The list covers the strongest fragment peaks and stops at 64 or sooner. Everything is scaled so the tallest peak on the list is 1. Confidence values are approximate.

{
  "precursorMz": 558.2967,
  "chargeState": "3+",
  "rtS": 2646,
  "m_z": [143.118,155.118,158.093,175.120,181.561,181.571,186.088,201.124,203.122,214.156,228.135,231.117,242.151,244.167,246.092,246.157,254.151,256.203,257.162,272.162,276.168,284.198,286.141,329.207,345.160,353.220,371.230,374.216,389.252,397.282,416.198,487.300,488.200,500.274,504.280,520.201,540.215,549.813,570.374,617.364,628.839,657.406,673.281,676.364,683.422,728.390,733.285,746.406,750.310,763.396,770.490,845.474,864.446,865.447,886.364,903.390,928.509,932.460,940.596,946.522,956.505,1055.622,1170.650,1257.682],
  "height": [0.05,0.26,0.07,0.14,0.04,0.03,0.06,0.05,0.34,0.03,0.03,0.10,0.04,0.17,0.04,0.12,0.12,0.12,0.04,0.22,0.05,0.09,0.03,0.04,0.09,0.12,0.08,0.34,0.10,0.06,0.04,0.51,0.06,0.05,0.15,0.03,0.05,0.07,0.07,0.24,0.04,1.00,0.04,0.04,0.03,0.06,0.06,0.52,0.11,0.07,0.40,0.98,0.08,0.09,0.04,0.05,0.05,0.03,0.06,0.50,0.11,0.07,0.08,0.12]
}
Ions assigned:
ion	m/z
y(1) +R	175.120
y(2) +A	246.157
y(3) +Q	374.216
y(4) +I	487.300
y(5) +K(ac)	657.406
y(5)^2	329.207
y(6) +I	770.490
y(7) +K(ac)	940.596
y(8) +D	1055.622
y(9) +D	1170.650
y(10) +S	1257.682
b(2) +VM	231.117
b(3) +N	345.160
b(4) +A	416.198
b(7) +SDD	733.285
b(8) +K(ac)	903.390
y(1)-17	158.093
b(8)-17	886.364
a(2)	203.122
NA internal	186.088
IQ-28 internal	214.156
IQ internal	242.151
MN internal	246.092
K(ac)I-28 internal	256.203
K(ac)I internal	284.198
DK(ac) internal	286.141
IK(ac)I internal	397.282
SDDK(ac) internal	488.200
K(ac) immonium	143.118
Matches:
1. VMNASDDK(ac)IK(ac)IQAR	0.90
Modifications: acetylation on K8 and acetylation on K10; Elemental formula: C70H121N21O24S; Monoisotopic mass: 1671.8614 Da; Intensity explained: 47%; Backbone bonds with an ion: 12 of 13; Protein match: Mannose-6-phosphate isomerase (PMI40, P29952); Protein's organism: Saccharomyces cerevisiae

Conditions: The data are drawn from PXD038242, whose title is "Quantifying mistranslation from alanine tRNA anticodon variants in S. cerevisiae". Organism of origin: Saccharomyces cerevisiae. Experimental condition: material: cells; medium: medium lacking leucine and uracil. Digest: trypsin. MS2 spectra: HCD, acquired on Orbitrap Eclipse.